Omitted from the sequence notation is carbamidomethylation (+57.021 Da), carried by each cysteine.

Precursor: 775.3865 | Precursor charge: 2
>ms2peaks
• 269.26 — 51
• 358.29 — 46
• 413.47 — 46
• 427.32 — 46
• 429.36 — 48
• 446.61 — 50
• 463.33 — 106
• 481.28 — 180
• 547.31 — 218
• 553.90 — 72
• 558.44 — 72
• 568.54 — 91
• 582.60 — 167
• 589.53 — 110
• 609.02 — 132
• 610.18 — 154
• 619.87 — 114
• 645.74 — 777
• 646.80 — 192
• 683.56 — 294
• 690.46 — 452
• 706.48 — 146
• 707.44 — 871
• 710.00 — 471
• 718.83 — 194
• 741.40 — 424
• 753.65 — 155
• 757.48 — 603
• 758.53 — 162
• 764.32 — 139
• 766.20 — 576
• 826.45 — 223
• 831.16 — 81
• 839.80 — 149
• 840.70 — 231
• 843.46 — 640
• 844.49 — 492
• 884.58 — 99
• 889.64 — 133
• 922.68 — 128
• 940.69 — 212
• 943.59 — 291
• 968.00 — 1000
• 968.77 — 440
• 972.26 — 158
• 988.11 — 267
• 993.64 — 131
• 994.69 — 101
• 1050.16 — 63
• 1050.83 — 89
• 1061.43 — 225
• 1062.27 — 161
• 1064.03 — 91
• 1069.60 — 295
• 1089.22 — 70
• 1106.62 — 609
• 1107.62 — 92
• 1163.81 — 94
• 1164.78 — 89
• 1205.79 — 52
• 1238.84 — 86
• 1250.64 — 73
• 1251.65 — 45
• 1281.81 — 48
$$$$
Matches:
- GISSVYVHPEPDHL - very high
PTMs: none
Formula: C70H104N18O22
Theoretical neutral mass: 1548.7573 Da
Share of listed intensity explained: 41%
Backbone bonds with an ion: 10 of 13
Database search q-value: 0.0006
Protein match: Cation efflux family protein (NWMN_2316, A0A0H3KEV2)
Identified fragments:
y(2)+ 269.26
b(5)-NH3+ 427.32
y(4)-H2O+ or y(8)-H2O++ 463.33
y(4)+ 481.28
y(9)++ 553.90
b(6)-H2O+ 589.53
y(12)++ 690.46
b(7)+ 706.48
y(6)+ 707.44
b(13)++ 710.00
prec-H2O++ 766.20
b(8)+ 843.46
y(7)+ 844.49
b(9)+ 940.69
y(8)+ 943.59
b(10)+ 1069.60
y(9)+ 1106.62
y(9)+ iso1 1107.62
y(10)+ 1205.79
b(12)+ 1281.81

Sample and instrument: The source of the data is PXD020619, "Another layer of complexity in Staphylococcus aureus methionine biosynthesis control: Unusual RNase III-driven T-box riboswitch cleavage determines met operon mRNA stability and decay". Material from Staphylococcus aureus subsp. aureus str. Newman was analysed. Sample conditions: strain: Newman; material: cells; medium: chemically defined medium without methionine; treatment: methionine addition after methionine deprivation; dose: 10 mM methionine. The proteins had been digested by trypsin. Fragment m/z values are accurate only to about 0.5.